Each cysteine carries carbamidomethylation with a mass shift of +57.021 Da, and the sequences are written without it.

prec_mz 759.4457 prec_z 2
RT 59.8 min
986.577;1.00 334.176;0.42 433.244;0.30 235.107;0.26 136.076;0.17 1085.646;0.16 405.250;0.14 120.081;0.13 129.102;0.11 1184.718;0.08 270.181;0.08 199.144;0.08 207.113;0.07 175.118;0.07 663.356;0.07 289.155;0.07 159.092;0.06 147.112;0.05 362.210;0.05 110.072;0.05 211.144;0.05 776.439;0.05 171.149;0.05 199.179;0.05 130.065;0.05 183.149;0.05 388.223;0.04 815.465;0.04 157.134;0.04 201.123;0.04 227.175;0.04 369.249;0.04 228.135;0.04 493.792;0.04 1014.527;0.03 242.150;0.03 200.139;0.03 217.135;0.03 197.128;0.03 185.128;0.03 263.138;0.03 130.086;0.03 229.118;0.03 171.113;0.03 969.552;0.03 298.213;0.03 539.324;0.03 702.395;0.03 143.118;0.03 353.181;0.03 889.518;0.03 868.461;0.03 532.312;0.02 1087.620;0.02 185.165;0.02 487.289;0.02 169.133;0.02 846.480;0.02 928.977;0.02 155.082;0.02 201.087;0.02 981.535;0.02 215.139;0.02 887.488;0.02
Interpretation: YAVVVPLIGVQGFR
Probability: 99%
Modifications: none
Monoisotopic mass: 1516.8766 Da
Mass error: +0.2 ppm
Explained intensity: 76%
Bond coverage: 8 of 13
Residues the ladder does not order: Y1-A2, G9-F13
Fragment matches: 120.081 -> immonium F, 136.076 -> immonium Y, 143.118 -> internal-AV-28, 169.133 -> internal-VP-28, 171.113 -> internal-AV, 171.149 -> internal-VV-28, 175.118 -> y1, 183.149 -> internal-PL-28, 197.128 -> internal-VP, 199.144 -> internal-VV, 199.179 -> internal-LI-28, 200.139 -> internal-VQ-28, 207.113 -> a2, 211.144 -> internal-PL, 227.175 -> internal-LI, 228.135 -> internal-VQ, 235.107 -> b2, 270.181 -> internal-AVV, 298.213 -> internal-VVV, 334.176 -> b3, 369.249 -> internal-AVVV, 405.250 -> a4, 433.244 -> b4, 493.792 -> y9^2, 532.312 -> b5, 663.356 -> y6, 776.439 -> y7, 889.518 -> y8, 969.552 -> y9-17, 986.577 -> y9, 1085.646 -> y10, 1184.718 -> y11

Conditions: Enzyme: trypsin. What were the spectra measured on? Q Exactive HF.